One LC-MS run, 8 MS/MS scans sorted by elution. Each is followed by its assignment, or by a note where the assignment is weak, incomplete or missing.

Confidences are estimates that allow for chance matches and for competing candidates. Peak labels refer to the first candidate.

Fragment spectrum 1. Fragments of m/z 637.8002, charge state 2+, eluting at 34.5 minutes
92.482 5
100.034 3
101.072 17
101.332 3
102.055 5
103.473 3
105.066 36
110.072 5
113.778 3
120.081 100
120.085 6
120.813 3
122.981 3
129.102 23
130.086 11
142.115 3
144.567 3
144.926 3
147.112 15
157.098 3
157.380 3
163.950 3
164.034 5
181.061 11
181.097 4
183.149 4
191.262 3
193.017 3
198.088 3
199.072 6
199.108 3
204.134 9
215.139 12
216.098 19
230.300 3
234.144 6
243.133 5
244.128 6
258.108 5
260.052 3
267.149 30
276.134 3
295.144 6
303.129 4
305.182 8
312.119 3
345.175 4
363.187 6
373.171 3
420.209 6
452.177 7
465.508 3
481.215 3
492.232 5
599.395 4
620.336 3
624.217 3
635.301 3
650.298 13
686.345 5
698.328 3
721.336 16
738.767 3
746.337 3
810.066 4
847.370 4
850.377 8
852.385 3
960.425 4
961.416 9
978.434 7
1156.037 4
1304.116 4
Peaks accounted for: 120.081: imm(F), 267.149: a(2), 129.102: y(1)-H2O, 101.072: imm(Q), 721.336: y(7), 147.112: y(1), 650.298: y(6), 130.086: y(1)-NH3, 961.416: y(9)-NH3, 850.377: y(8), 978.434: y(9), 234.144: y(2), 295.144: b(2), 363.187: y(3), 102.055: imm(E), 258.108: internal QE, 492.232: y(4), 960.425: y(9)-H2O, 345.175: y(3)-H2O, 276.134: internal FQ
Interpretation: FFQEAGTEESK with an M+2 precursor - 0.90
Mods: none; Bonds covered: 8 of 10; Source protein: 26S proteasome non-ATPase regulatory subunit 12 (psmd12, A0A8C4HCX3)

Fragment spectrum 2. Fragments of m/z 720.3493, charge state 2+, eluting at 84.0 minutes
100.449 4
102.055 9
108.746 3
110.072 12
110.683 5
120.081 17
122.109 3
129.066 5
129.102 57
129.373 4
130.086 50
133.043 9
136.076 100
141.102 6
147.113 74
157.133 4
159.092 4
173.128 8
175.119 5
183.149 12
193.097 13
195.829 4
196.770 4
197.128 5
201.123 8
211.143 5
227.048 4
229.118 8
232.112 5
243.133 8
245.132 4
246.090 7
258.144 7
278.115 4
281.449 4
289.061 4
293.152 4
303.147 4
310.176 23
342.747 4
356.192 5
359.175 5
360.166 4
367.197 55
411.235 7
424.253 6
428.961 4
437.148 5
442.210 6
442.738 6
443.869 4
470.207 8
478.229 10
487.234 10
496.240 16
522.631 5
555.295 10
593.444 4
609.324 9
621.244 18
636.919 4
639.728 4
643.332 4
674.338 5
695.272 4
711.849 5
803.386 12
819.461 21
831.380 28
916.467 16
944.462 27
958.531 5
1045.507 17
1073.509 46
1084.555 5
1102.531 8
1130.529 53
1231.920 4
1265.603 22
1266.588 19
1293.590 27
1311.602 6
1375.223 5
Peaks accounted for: 136.076: imm(Y), 147.113: y(1), 129.102: y(1)-H2O, 367.197: y(3), 1130.529: b(10), 130.086: y(1)-NH3, 1073.509: b(9), 831.380: b(7), 1293.590: b(11), 944.462: b(8), 310.176: y(2), 1265.603: a(11), 819.461: y(7), 621.244: b(5), 1045.507: a(9), 916.467: a(8), 496.240: y(4), 183.149: internal PI-CO, 803.386: a(7), 478.229: y(4)-H2O, 102.055: imm(E), 609.324: y(5), 243.133: internal LE, 1102.531: a(10), 958.531: y(8)-NH3, 211.143: internal PI, 227.048: b(2)-H2O, 293.152: y(2)-NH3
Interpretation: C[Pyro-carbamidomethyl]TGYRPILEGYK - 0.40

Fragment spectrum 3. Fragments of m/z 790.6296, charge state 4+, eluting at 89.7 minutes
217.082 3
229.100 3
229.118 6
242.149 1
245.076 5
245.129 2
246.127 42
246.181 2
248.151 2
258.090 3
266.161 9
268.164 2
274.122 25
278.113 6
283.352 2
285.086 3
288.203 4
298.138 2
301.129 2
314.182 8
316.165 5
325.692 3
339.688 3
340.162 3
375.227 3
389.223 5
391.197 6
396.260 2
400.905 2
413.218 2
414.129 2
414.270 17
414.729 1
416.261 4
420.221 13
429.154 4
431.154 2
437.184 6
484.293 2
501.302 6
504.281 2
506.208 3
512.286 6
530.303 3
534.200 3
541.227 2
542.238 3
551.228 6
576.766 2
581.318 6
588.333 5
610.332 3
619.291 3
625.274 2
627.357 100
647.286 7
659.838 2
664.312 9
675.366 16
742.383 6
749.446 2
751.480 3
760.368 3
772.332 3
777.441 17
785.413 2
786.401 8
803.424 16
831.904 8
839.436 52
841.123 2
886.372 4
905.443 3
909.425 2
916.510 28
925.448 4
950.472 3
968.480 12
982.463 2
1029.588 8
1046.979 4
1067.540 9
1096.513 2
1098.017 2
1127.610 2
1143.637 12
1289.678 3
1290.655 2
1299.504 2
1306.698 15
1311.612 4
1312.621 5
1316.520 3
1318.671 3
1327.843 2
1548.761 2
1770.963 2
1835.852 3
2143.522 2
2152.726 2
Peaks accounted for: 627.357: y(5), 839.436: y(7), 777.441: b(7), 420.221: y(7)²⁺, 968.480: y(8), 1067.540: y(9), 266.161: b(2), 831.904: b(15)²⁺, 314.182: y(5)²⁺, 742.383: y(6), 512.286: internal PFAPV, 581.318: b(5), 229.118: internal EV, 245.076: internal N[Deamidated]E, 316.165: internal PFA, 389.223: b(7)²⁺, 1312.621: y(11) isotope, 416.261: y(3), 429.154: internal PC[Carbamidomethyl]GN, 1311.612: y(11), 288.203: y(2), 1046.979: b(18)²⁺, 542.238: internal PC[Carbamidomethyl]GNL, 340.162: internal PNQ, 258.090: internal PC[Carbamidomethyl], 530.303: y(4), 950.472: y(8)-H2O, 339.688: b(6)²⁺, 217.082: internal N[Deamidated]E-CO, 1318.671: b(12), 610.332: y(5)-NH3, 982.463: b(17)²⁺, 245.129: internal PF, 248.151: b(2)-H2O, 1548.761: b(14), 268.164: internal APV, 749.446: a(7), 625.274: internal PVPC[Carbamidomethyl]GN, 659.838: b(12)²⁺, 413.218: internal PFAP, 431.154: internal WN[Deamidated]E, 1096.513: b(19)²⁺, 301.129: internal NW, 242.149: internal QL
Interpretation: HKPFAPVPC[Carbamidomethyl]GNLTENWN[Deamidated]EVEPDPNQLR - 0.98
Mods: carbamidomethylation on C9 and deamidation on N17; Precursor mass error: +0.4 ppm; Bonds covered: 17 of 26; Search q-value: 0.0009; Source protein: Homogentisate 1,2-dioxygenase (hgd, A0A8C4HIJ2)

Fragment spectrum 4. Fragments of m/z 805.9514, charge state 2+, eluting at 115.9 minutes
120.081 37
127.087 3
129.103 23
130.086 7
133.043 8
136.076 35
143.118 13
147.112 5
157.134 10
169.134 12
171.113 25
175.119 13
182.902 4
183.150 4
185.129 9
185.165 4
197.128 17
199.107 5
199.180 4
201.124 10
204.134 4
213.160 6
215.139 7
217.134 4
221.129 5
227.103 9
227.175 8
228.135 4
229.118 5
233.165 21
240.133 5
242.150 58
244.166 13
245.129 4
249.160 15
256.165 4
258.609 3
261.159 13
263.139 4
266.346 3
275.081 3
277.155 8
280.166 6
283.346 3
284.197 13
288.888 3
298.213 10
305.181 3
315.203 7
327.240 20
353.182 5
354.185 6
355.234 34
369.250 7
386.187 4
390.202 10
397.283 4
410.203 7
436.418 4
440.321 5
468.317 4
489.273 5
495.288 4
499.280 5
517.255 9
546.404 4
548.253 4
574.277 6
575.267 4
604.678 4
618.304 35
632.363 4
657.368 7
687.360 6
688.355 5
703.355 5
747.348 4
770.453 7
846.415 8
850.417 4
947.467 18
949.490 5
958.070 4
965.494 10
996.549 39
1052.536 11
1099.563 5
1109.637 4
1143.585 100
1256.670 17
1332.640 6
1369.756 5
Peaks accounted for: 1143.585: y(10), 242.150: b(3), 618.304: y(5), 355.234: b(4), 171.113: b(2), 327.240: a(4), 947.467: y(8), 1256.670: y(11), 284.197: internal VAI, 175.119: y(1), 143.118: a(2), 298.213: internal AIL, 517.255: y(4), 846.415: y(7), 440.321: a(5), 1369.756: y(12), 468.317: b(5), 397.283: internal VAIL
Interpretation: AVAILPVTLDTPMNR - 0.99
Mods: none; Precursor mass error: +1.3 ppm; Bonds covered: 9 of 14; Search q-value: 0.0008; Source protein: Dihydropteridine reductase (A0A8C4FEM5)

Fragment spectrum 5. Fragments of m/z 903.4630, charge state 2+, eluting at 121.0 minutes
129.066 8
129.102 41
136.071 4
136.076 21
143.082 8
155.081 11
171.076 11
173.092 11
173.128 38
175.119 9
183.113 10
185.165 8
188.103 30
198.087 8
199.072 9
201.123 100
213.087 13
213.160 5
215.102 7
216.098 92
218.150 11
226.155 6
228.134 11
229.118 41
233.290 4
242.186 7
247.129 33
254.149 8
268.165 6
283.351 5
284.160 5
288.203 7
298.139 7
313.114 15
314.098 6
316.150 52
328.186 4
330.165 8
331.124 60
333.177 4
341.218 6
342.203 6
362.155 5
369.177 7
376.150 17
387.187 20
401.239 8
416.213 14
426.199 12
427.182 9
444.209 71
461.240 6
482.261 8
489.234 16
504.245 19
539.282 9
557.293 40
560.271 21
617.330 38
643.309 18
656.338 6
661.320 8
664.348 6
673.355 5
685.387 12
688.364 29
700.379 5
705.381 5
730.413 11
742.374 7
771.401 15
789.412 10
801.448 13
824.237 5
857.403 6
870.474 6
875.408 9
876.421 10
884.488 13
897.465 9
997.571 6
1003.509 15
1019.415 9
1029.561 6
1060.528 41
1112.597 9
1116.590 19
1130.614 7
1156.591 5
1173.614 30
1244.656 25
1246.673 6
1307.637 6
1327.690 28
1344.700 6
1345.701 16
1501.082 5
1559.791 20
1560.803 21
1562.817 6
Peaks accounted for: 201.123: internal TV, 216.098: b(2), 444.209: b(4), 331.124: b(3), 316.150: internal TVD, 1060.528: b(9), 229.118: y(2)-H2O, 557.293: b(5), 173.128: internal TV-CO, 247.129: y(2), 188.103: a(2), 1173.614: b(10), 1327.690: b(12)-H2O, 1244.656: b(11), 1560.803: b(14) isotope, 560.271: internal PDYLA, 136.076: imm(Y), 387.187: internal ATVD, 1559.791: b(14), 504.245: internal KPDY, 376.150: internal PDY, 1345.701: b(12), 489.234: internal PDYL, 771.401: b(14)-H2O²⁺, 313.114: b(3)-H2O, 416.213: a(4), 213.087: internal PD, 685.387: b(6), 426.199: b(4)-H2O, 155.081: internal AT-H2O, 173.092: internal AT, 183.113: internal TV-H2O, 199.072: b(2)-NH3, 539.282: b(5)-H2O, 427.182: b(4)-NH3, 897.465: b(8), 330.165: internal TDI, 198.087: b(2)-H2O, 661.320: internal PDYLAT, 242.186: internal LK, 215.102: internal VD, 298.139: internal TVD-H2O, 664.348: b(12)-H2O²⁺, 342.203: internal DIL, 1344.700: y(12)-H2O, 314.098: b(3)-NH3, 226.155: internal KP, 1156.591: b(10)-NH3, 362.155: y(3), 673.355: b(12)²⁺, 328.186: internal VDI
Interpretation: NTDILKPDYLATVDID - 0.99
Mods: none; Precursor mass error: +1.1 ppm; Bonds covered: 12 of 15; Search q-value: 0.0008; Source protein: Methanethiol oxidase (selenbp1, A0A8C4DN00)

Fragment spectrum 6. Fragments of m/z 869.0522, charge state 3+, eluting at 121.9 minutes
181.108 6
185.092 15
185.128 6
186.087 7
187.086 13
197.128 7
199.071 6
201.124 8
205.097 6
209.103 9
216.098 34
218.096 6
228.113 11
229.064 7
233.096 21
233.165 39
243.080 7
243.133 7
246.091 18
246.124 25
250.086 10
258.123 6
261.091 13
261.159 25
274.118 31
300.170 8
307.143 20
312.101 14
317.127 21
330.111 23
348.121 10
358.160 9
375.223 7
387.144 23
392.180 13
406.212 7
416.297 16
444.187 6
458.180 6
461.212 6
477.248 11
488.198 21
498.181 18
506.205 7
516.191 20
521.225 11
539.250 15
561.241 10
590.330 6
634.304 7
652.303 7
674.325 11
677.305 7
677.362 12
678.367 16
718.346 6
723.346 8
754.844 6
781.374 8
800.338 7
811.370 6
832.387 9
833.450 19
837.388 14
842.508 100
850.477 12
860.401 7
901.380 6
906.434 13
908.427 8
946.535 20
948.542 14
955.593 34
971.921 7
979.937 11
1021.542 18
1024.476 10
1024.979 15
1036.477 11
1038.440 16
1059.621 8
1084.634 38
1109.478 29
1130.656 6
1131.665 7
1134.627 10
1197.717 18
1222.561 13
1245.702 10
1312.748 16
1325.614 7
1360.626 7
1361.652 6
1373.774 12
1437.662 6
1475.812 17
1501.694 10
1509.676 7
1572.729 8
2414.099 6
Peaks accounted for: 1109.478: y(10), 387.144: y(3), 330.111: b(3)-H2O, 233.096: a(2), 516.191: b(4)-H2O, 1038.440: y(9), 1222.561: y(11), 261.091: b(2), 1036.477: y(19)²⁺, 979.937: y(18)²⁺, 348.121: b(3), 250.086: y(2), 243.080: b(2)-H2O, 800.338: y(7), 1437.662: y(13), 458.180: y(4), 901.380: y(8), 754.844: y(14)²⁺
Interpretation: EMSWIADTYANTIAHTDINAHAC[Carbamidomethyl] - 0.99
Mods: carbamidomethylation on C23; Precursor mass error: -1.0 ppm; Bonds covered: 14 of 22; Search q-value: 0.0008; Source protein: glutamate dehydrogenase [NAD(P)(+)] (glud1b, A0A8C4IDJ8)

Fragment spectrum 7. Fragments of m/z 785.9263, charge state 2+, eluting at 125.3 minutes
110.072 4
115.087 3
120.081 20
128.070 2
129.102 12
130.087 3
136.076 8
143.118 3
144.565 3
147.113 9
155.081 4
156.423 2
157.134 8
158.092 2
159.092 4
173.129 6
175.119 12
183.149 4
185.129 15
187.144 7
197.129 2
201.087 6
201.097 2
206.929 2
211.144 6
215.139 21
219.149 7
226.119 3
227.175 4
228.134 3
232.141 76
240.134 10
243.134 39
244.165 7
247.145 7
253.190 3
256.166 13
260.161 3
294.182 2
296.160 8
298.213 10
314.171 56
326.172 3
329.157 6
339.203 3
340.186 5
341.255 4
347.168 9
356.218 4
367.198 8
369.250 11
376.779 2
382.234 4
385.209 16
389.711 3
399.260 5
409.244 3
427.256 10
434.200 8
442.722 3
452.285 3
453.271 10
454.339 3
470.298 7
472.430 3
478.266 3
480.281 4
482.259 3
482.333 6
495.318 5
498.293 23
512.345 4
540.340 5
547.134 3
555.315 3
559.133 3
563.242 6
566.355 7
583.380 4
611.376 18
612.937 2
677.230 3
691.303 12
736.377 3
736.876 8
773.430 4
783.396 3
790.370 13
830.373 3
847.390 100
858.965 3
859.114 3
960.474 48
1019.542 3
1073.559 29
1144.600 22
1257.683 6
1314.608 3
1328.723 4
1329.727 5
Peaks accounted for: 847.390: y(8), 232.141: y(2), 314.171: b(3), 960.474: y(9), 243.134: b(2), 1073.559: y(10), 498.293: b(5), 1144.600: y(11), 215.139: a(2), 611.376: b(6), 385.209: internal EALA, 185.129: internal AL, 790.370: y(7), 256.166: internal ALA, 175.119: y(1), 691.303: y(6), 369.250: internal ALAL, 427.256: b(4), 298.213: internal LAL, 347.168: y(3), 157.134: internal AL-CO, 296.160: b(3)-H2O, 434.200: y(4), 470.298: a(5), 563.242: y(5), 329.157: y(3)-H2O, 201.087: internal EA, 1257.683: y(12), 1329.727: y(13) isotope, 399.260: a(4), 480.281: b(5)-H2O, 583.380: a(6), 227.175: internal LL, 1328.723: y(13), 228.134: internal VQ, 409.244: b(4)-H2O, 158.092: y(1)-NH3
Interpretation: LEALALLGVQESN[Deamidated]GR - 0.99
Mods: deamidation on N13; Precursor mass error: +1.2 ppm; Bonds covered: 13 of 14; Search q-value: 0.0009; Source protein: IQ motif containing GTPase activating protein 2 (iqgap2, A0A8C4IQQ0)

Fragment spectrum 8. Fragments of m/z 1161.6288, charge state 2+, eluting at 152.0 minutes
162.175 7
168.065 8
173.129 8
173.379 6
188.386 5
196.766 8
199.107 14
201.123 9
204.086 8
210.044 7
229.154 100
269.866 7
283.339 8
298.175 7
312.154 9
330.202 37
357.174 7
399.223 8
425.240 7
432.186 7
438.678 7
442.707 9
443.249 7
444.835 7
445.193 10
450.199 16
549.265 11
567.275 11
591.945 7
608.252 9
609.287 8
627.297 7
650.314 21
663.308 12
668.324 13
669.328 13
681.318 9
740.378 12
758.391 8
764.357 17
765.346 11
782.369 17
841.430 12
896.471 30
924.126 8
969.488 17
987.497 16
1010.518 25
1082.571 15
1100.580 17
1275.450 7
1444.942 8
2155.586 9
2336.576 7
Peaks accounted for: 229.154: y(2), 330.202: y(3), 896.471: y(9), 1010.518: y(10), 1100.580: b(10), 969.488: b(9)-H2O, 987.497: b(9), 1082.571: b(10)-H2O, 199.107: internal PT, 841.430: b(8)-H2O, 740.378: b(7)-H2O, 567.275: internal PDGPTV, 445.193: internal LESD, 201.123: b(2), 758.391: b(7), 399.223: internal PTVT, 173.129: a(2), 425.240: b(4)-H2O, 443.249: b(4), 298.175: internal PTV, 627.297: b(6)-H2O
Interpretation: SLLESDLTQLLVNPDGPTVTPL - 0.90
Mods: none; Precursor mass error: +2.8 ppm; Bonds covered: 9 of 21; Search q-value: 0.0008

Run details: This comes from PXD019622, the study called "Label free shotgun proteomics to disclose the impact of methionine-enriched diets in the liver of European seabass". Sample: Dicentrarchus labrax. Liver protein extracted in urea/thiourea/CHAPS, 2-D cleanup, SP3 preparation, Trypsin/LysC digestion; nanoLC on 50 cm C18 EASY-Spray column coupled to Q Exactive, positive DDA top-10 HCD; TOP3 precursor-intensity label-free quantification. Enzyme: trypsin. Instrument = Q Exactive.